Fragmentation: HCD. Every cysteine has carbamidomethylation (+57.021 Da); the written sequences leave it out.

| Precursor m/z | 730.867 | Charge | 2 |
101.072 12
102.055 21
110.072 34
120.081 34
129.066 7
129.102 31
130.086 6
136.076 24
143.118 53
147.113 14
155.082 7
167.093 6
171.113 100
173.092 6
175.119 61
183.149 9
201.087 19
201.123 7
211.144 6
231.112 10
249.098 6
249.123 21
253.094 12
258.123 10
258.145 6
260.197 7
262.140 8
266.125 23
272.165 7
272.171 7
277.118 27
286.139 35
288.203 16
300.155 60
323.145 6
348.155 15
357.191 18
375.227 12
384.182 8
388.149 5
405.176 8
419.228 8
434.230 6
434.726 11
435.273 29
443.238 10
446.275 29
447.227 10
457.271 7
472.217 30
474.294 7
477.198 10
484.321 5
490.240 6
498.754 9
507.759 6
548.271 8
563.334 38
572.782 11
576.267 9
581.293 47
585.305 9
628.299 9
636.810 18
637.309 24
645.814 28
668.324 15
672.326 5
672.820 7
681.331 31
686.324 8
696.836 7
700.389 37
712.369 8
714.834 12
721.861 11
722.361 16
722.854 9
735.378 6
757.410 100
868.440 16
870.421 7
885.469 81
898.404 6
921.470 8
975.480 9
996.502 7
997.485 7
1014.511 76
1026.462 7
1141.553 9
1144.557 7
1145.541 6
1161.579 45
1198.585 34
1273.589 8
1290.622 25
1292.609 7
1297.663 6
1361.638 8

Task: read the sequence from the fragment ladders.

Precursor (2+) at m/z 730.867: neutral mass 1459.719 Da.

The y-ion series, read from the C-terminus, with a start of 19.018 (water plus a proton):
y1 175.119: +156.101 = R
y2 288.203: +113.084 = L/I
y3 435.273: +147.070 = F
y4 563.334: +128.061 = Q
y5 700.389: +137.055 = H
y6 757.410: +57.021 = G
y7 885.469: +128.059 = Q
y8 1014.511: +129.042 = E
y9 1161.579: +147.068 = F
y10 1290.622: +129.043 = E
From the final y ion to the full peptide (MH+): 170.10 = a gap that fits A + V, or G + L/I (order open)

b-ion ladder, read starting at the N-terminus, from a single proton (1.007):
b2 171.113: +170.106 = a gap that fits A + V, or G + L/I (order open)
b3 300.155: +129.042 = E
b4 447.227: +147.072 = F
b5 576.267: +129.040 = E
b? 898.404: +322.137 = a gap of unknown composition
b? 1026.462: +128.058 = Q
Last b ion to MH+ minus water: 416.25 = a gap of unknown composition

These steps get as far as {170.106}EFEQGHQFLR, leaving the gaps open. L is written for L/I.

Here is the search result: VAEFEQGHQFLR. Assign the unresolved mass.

170.106: VA, 170.106 by calculation
Its calculated mass is 1459.721 Da, and the precursor gives 1459.719.

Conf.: near certain
Fragment ions: 101.07 -> Imm-Q, 102.06 -> Imm-E, 110.07 -> Imm-H, 120.08 -> Imm-F, 143.12 -> a2, 171.11 -> b2, 173.09 -> internal-AE-CO, 175.12 -> y1, 201.09 -> internal-AE, 249.12 -> internal-EF-CO, 266.13 -> internal-HQ, 277.12 -> internal-EF, 288.20 -> y2, 300.16 -> b3, 323.15 -> internal-QGH, 348.16 -> internal-AEF, 405.18 -> internal-FEQ, 419.23 -> a4, 434.73 -> y7-NH3++, 435.27 -> y3, 443.24 -> y7++, 447.23 -> b4, 477.20 -> internal-AEFE, 498.75 -> y8-H2O++, 507.76 -> y8++, 548.27 -> a5, 563.33 -> y4, 572.78 -> y9-NH3++, 576.27 -> b5, 581.29 -> y9++, 636.81 -> y10-H2O++, 637.31 -> y10-H2O++ isotope, 645.81 -> y10++, 672.33 -> y11-H2O++, 672.82 -> y11-NH3++, 681.33 -> y11++, 700.39 -> y5, 721.86 -> parent-H2O++, 722.36 -> parent-NH3++, 757.41 -> y6, 868.44 -> y7-NH3, 885.47 -> y7, 898.40 -> b8, 996.50 -> y8-H2O, 997.49 -> y8-NH3, 1014.51 -> y8, 1026.46 -> b9, 1144.56 -> y9-NH3, 1161.58 -> y9, 1273.59 -> y10-NH3, 1290.62 -> y10